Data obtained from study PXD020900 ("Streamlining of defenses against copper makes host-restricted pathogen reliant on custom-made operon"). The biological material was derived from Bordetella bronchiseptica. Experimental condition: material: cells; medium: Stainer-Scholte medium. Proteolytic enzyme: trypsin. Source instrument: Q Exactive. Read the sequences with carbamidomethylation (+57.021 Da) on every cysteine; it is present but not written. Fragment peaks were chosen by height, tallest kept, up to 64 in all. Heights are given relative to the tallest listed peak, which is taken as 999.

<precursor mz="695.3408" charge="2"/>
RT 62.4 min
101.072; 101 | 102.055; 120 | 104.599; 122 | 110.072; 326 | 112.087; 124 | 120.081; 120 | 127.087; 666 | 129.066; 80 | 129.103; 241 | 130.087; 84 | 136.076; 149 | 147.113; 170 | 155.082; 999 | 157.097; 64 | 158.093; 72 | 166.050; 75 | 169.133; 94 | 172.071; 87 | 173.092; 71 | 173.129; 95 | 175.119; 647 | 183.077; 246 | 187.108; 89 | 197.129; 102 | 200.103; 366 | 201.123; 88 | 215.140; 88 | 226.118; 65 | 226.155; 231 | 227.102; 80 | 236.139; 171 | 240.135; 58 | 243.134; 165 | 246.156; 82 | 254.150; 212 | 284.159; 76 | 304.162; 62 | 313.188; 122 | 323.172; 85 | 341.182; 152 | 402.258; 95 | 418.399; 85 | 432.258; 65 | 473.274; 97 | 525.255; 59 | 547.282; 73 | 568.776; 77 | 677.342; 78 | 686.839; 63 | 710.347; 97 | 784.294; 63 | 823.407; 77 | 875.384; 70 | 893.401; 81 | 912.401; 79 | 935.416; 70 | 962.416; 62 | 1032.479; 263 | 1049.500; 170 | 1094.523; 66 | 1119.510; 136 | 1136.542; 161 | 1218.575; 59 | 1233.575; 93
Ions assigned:
175.119: y1 +R
402.258: y3 +AR
823.407: y6 +EYE
1049.500: y8 +PE
525.255: y8^2
1136.542: y9 +S
568.776: y9^2
155.082: b2 +GP
254.150: b3 +V
341.182: b4 +S
158.093: y1-17
677.342: y5-17
935.416: y7-17
1032.479: y8-17
1119.510: y9-17
1218.575: y10-17
236.139: b3-18
323.172: b4-18
127.087: a2
226.155: a3
313.188: a4
169.133: int PV-28
187.108: int VS
197.129: int PV
227.102: int PE
284.159: int PVS
102.055: Imm-E
112.087: Imm-R-17
136.076: Imm-Y
Best candidate: GPVSPEEYEARR
Certainty: 99%
Elemental formula: C59H92N18O21
Calculated monoisotopic mass: 1388.6684 Da
Backbone bonds with an ion: 6 of 11
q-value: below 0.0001
Protein's organism: Bordetella bronchiseptica
Precursor neutral mass: 1388.667 Da
Residues whose order the peaks leave open: G1-P2, P5-E6, E7-E9, A10-R11